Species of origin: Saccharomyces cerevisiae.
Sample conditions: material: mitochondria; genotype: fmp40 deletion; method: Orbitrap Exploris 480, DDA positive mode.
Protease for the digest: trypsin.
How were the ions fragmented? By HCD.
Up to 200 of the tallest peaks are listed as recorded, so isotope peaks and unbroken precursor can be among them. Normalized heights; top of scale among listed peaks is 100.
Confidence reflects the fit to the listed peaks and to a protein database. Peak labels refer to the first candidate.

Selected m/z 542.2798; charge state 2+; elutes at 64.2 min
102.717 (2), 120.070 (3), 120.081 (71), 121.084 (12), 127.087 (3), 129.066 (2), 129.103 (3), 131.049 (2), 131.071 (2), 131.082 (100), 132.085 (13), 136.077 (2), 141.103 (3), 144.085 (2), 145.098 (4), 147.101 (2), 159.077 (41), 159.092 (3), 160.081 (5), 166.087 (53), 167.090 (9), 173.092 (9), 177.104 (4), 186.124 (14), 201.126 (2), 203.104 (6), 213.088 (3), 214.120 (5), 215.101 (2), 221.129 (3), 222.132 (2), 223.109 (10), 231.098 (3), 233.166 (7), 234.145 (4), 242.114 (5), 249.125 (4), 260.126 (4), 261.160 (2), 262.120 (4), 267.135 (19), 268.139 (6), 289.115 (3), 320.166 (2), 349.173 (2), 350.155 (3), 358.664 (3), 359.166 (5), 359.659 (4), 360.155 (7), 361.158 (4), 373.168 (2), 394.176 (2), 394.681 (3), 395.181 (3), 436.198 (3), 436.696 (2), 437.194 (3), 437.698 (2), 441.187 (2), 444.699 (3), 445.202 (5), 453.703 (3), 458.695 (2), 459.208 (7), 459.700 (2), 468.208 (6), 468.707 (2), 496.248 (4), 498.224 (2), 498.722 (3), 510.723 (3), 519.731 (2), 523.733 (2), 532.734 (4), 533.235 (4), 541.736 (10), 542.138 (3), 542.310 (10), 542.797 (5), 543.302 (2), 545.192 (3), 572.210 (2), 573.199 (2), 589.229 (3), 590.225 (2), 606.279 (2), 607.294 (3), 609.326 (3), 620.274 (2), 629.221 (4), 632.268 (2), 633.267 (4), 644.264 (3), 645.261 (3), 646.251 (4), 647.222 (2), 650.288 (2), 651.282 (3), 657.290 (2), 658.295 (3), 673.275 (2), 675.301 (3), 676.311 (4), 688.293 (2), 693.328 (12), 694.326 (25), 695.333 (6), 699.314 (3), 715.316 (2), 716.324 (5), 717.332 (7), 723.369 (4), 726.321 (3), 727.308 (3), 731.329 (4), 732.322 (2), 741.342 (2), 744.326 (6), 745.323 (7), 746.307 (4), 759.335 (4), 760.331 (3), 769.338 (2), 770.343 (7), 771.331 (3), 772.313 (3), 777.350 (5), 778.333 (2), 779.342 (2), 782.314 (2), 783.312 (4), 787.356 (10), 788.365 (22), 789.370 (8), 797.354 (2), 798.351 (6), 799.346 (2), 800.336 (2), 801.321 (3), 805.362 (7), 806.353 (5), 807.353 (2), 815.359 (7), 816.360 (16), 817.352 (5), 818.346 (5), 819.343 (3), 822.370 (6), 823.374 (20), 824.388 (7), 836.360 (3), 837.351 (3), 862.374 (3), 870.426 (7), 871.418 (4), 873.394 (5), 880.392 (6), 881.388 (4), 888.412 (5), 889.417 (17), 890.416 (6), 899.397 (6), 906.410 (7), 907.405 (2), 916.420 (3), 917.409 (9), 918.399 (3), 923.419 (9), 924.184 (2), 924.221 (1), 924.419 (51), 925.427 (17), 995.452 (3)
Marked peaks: y2 at 234.145, y3 at 349.173, y5 at 609.326, y6 at 723.369, b2 at 214.120, y1-H2O at 129.103, a2 at 186.124, immonium F at 120.081, immonium F isotope at 121.084
Peptide: NVFNIFDSK - fairly high, 90%
Elemental formula: C50H74N12O15 | Calculated mass: 1082.5397 Da | Error: +5.0 ppm | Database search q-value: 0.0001 | Protein: MIOREX complex component 4 (MRX4, Q12467) | Position in protein: 42-50 | Organism: Saccharomyces cerevisiae | Residues whose order the peaks leave open: N1-V2, I5-F6, S8-K9